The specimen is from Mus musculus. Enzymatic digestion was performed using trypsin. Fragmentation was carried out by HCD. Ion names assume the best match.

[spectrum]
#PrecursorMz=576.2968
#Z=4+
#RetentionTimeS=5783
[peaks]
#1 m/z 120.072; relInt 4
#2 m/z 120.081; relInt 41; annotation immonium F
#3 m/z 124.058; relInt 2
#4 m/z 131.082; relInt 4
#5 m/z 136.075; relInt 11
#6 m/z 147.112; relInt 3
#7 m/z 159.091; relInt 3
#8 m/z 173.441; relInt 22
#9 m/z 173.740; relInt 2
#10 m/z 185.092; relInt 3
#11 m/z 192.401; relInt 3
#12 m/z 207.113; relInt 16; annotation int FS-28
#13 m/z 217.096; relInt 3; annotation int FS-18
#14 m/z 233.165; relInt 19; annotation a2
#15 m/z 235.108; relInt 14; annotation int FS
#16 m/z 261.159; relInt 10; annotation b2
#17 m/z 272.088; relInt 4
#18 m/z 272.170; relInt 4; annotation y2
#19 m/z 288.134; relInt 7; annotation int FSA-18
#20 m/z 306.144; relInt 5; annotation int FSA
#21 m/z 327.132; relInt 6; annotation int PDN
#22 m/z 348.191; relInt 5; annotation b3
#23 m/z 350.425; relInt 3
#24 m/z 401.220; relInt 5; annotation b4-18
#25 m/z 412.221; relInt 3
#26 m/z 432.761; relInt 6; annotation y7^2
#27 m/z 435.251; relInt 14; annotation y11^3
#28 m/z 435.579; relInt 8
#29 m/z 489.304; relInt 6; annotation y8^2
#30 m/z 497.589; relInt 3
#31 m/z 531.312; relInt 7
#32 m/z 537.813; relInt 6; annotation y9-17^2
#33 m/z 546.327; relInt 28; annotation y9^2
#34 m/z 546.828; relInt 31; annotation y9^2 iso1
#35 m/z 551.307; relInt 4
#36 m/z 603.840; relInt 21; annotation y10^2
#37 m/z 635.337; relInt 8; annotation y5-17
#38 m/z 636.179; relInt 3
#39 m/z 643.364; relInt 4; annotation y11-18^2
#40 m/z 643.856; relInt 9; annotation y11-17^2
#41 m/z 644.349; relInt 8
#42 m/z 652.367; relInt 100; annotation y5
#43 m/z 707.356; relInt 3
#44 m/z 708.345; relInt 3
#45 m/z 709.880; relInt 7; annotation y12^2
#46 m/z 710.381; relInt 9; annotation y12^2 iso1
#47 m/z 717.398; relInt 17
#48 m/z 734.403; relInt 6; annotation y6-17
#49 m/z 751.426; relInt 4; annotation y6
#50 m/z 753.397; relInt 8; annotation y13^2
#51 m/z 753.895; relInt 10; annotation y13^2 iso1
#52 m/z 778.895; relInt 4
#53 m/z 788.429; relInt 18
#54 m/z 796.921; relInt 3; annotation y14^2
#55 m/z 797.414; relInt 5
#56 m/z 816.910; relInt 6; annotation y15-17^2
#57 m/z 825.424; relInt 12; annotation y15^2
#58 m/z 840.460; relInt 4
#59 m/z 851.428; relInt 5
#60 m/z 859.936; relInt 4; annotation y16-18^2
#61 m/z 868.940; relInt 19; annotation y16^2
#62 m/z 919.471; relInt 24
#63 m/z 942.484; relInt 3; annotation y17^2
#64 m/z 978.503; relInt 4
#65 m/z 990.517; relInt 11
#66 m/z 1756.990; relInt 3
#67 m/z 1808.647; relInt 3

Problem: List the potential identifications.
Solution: LFSAFSGSSDPDNLIVHSRPR (confidence 0.99)

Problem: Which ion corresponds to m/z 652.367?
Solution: m/z 652.367 corresponds to y5, i.e. the last 5 residues (HSRPR), charge 1+.